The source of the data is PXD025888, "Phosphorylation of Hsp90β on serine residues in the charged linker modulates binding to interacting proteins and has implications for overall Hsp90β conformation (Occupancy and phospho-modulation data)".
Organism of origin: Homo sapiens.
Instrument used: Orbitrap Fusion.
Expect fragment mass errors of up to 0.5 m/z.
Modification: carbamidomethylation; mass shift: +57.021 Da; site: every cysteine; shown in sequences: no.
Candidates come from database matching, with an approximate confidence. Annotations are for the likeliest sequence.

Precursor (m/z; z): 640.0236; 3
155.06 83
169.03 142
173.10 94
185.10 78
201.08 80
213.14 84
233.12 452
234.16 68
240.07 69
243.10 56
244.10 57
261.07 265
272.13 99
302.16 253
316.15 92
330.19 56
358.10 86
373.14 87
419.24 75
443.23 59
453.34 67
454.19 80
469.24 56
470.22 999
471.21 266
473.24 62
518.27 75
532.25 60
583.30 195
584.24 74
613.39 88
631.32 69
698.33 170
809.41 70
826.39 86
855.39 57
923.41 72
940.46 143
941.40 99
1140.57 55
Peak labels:
155.06  y1
302.16  y2
373.14  y3
470.22  y4
583.30  y5
698.33  y6
826.39  y7
940.46  y8
1140.57  y10
261.07  b2
518.27  b5
631.32  b6
316.15  b6++
923.41  y8-NH3
243.10  b2-H2O
244.10  b2-NH3
443.23  b4-H2O
613.39  b6-H2O
233.12  a2
471.21  y4 isotope
584.24  y5 isotope
941.40  y8 isotope
Peptide call: LFVTGLFSLNQDIPAFK[Label:13C(6)15N(2)], firm, 99%
PTMs: a heavy SILAC label on K17; Error: -0.1 ppm; Share of listed intensity explained: 73%; Backbone bonds with an ion: 12 of 16; Organism: Homo sapiens; Neutral mass: 1917.049 Da